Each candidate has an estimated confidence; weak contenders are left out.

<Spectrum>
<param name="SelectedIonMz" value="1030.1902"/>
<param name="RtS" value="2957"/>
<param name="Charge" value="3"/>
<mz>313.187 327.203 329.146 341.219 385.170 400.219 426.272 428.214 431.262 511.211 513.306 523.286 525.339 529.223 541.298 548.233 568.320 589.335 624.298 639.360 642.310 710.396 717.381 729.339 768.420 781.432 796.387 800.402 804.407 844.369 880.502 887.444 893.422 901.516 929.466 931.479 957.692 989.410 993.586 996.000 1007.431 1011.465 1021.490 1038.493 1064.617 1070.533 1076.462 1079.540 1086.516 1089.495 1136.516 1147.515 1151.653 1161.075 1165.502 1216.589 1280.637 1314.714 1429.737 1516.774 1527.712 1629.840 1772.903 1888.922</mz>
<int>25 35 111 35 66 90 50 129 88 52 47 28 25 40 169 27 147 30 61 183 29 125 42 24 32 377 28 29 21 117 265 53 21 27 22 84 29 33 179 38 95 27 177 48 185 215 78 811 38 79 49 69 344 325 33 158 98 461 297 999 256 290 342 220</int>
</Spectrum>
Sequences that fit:
1. DVGGVLVQYPATDGSISDYSALVAAAHGVGAK (99%)
PTMs: none
Elemental formula: C136H214N36O46
Monoisotopic mass: 3087.5513 Da
Mass error: -0.8 ppm
Bonds covered: 19 of 31
Order taken from the database: D1-G4, V7-Q8, P10-T12, D13-S15, G28-K32
Peak identities: 431.262 y5; 568.320 y6; 639.360 y7; 710.396 y8; 781.432 y9; 880.502 y10; 993.586 y11; 1064.617 y12; 1151.653 y13; 1314.714 y14; 1429.737 y15; 1516.774 y16; 1629.840 y17; 1888.922 y20; 1079.540 y23++; 1161.075 y24++; 329.146 b4; 428.214 b5; 541.298 b6; 768.420 b8; 931.479 b9; 1070.533 y23-H2O++; 1216.589 y25-NH3++; 523.286 b6-H2O; 400.219 a5; 513.306 a6; 313.187 int. VGGV; 327.203 int. GGVL; 341.219 int. LVQ; 385.170 int. PATD; 529.223 int. PATDGS

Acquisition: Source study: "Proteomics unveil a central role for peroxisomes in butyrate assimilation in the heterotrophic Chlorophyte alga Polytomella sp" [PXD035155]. Derived from Polytomella sp. SAG 198.80. Sample details: strain: SAG 198.80; material: cells; medium: HBP medium with butyrate (1 gC/L); time: exponential growth phase. Peptides were produced with trypsin as the protease. MS used: Q Exactive HF.